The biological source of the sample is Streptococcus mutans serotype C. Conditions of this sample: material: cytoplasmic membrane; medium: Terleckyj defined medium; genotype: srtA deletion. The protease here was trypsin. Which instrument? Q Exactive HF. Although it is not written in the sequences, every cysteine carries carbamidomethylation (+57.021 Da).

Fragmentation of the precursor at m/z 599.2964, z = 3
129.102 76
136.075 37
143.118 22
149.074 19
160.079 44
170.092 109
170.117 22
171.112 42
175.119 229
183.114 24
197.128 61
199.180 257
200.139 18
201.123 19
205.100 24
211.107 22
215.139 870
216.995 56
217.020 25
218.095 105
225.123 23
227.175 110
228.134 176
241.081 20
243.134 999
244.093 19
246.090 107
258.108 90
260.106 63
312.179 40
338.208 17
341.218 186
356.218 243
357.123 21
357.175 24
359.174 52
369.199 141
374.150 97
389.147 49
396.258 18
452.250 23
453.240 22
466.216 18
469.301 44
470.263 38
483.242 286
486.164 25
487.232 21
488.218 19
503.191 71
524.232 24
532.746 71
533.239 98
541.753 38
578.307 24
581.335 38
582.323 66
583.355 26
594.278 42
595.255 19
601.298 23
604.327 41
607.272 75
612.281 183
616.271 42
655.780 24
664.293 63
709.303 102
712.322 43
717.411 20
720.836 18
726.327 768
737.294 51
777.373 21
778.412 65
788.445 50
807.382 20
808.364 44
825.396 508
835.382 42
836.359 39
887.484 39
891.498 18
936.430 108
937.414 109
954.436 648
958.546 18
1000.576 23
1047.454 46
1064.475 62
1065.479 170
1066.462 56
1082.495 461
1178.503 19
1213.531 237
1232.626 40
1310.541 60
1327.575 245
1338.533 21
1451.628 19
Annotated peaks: y1 = 175.119, y2 = 312.179, y3 = 369.199, y4 = 483.242, y5 = 612.281, y6 = 726.327, y7 = 825.396, y8 = 954.436, y9 = 1082.495, y9++ = 541.753, y10 = 1213.531, y10++ = 607.272, y11 = 1327.575, y11++ = 664.293, y12++ = 720.836, y13++ = 777.373, b2 = 243.134, b3 = 356.218, b4 = 469.301, y4-NH3 = 466.216, y5-H2O = 594.278, y5-NH3 = 595.255, y6-NH3 = 709.303, y7-H2O = 807.382, y7-NH3 = 808.364, y8-H2O = 936.430, y8-NH3 = 937.414, y9-H2O = 1064.475, y9-NH3 = 1065.479, y9-H2O++ = 532.746, y9-NH3++ = 533.239, y11-NH3 = 1310.541, y11-NH3++ = 655.780, y12-NH3++ = 712.322, b2-H2O = 225.123, b3-H2O = 338.208, a2 = 215.139, int(LI-CO) = 199.180, int(IN-CO) = 200.139, int(NM-CO) = 218.095, int(LI) = 227.175, int(IN) = 228.134, int(NE) = 244.093, int(NM) = 246.090, int(QE) = 258.108, int(MQ) = 260.106, int(LIN) = 341.218, int(QEV) = 357.175, int(INM) = 359.174, int(NMQ) = 374.150, int(MQE) = 389.147, int(ELIN) = 470.263, int(INMQ) = 487.232, int(MQEV) = 488.218, int(NMQE) = 503.191
Candidate: IELINMQEVNENGHR (prob. 0.99)
Modifications: none
Monoisotopic mass: 1794.8683 Da
Precursor error: -0.5 ppm
Bond coverage: 13 of 14
Taxon: Streptococcus mutans
Residues the ladder does not order: I1-E2